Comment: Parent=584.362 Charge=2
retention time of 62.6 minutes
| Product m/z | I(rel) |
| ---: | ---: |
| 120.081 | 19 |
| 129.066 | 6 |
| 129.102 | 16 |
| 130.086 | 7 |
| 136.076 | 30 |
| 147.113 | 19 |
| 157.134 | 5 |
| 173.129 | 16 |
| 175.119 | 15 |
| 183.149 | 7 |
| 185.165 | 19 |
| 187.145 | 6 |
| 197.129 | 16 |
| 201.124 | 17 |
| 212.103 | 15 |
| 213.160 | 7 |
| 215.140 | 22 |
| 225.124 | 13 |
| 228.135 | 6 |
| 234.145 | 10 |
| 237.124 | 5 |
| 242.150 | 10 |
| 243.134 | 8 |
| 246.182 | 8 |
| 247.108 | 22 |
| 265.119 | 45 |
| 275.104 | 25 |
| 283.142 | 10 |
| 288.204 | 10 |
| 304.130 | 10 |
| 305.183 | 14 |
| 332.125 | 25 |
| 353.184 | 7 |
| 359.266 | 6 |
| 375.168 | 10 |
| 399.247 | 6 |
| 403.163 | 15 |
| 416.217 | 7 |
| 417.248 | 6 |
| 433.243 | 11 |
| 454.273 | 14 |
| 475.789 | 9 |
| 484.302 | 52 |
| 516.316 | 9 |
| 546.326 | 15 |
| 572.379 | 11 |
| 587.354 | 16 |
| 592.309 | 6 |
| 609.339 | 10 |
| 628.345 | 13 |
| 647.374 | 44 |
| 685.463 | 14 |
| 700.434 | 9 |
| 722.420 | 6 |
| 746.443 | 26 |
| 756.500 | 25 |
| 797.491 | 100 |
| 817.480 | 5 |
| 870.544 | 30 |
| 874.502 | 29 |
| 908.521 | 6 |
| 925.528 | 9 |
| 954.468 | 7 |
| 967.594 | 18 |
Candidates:
1) LSPNALNIVVK [99%]
Chemical formula: C53H94N14O15
Calculated monoisotopic mass: 1166.7023 Da
Matched intensity: 25%
Backbone bonds with an ion: 7 of 10
Observed mass: 1166.709 Da
Interpreted peaks:
ion	m/z
y1	147.113
y2	246.182
y5	572.379
y6	685.463
y7	756.500
y8	870.544
y9	967.594
y9++	484.302
b2	201.124
y1-H2O	129.102
y1-NH3	130.086
y9-NH3++	475.789
a2	173.129
int(PNA)	283.142

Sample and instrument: Digestion: trypsin. Spectrometer: Orbitrap Fusion Lumos.